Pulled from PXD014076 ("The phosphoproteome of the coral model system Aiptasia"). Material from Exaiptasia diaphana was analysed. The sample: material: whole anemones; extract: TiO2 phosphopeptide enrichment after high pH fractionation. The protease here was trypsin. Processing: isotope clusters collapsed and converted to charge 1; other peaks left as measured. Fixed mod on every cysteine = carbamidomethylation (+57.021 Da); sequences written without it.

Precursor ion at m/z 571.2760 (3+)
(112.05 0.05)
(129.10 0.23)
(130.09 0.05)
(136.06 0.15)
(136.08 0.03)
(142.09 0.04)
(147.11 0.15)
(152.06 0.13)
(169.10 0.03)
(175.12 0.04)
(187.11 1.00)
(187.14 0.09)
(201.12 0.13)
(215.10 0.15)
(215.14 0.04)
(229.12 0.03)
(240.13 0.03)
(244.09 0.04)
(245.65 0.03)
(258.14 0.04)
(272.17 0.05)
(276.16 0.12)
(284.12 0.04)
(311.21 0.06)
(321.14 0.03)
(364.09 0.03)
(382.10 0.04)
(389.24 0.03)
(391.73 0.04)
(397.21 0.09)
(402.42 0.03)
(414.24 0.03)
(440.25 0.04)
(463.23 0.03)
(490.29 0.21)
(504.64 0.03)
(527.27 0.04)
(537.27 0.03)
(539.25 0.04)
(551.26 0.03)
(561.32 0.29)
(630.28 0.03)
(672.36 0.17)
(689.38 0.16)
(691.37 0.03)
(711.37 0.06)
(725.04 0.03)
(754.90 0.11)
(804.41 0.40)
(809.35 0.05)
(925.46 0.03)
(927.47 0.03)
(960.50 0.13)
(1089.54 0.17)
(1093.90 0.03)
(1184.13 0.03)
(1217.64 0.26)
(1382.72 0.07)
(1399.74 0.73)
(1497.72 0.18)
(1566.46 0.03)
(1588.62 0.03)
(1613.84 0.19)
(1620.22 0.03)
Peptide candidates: {"DVS(+79.97)IKEGVDQATLEK": "99%"}
Modified residues: phosphorylation on S3
Theoretical neutral mass: 1710.8077 Da
Precursor error: -0.9 ppm
Share of listed intensity explained: 75%
Backbone bonds with an ion: 13 of 14
Peptide ends: one end was not made by the enzyme
Residues the ladder does not order: D1-V2
Assignments:
147.11	y(1) +K
276.16	y(2) +E
389.24	y(3) +L
490.29	y(4) +T
245.65	y(4)²⁺
561.32	y(5) +A
689.38	y(6) +Q
804.41	y(7) +D
960.50	y(9) +GV
1089.54	y(10) +E
1217.64	y(11) +K
1497.72	y(13) +S(+79.97)I
215.10	b(2) +DV
382.10	b(3) +S(+79.97)
809.35	b(7)
129.10	y(1)-H2O
130.09	y(1)-NH3
258.14	y(2)-H2O
672.36	y(6)-NH3
1399.74	y(13)-H3PO4
284.12	b(3)-H3PO4
364.09	b(3)-H2O
397.21	b(4)-H3PO4
711.37	b(7)-H3PO4
925.46	b(9)-H3PO4
463.23	b(9)-H3PO4²⁺
527.27	b(10)-H3PO4²⁺
187.11	a(2)
187.14	int TL-CO
215.14	int TL
244.09	int DQ
414.24	int KEGV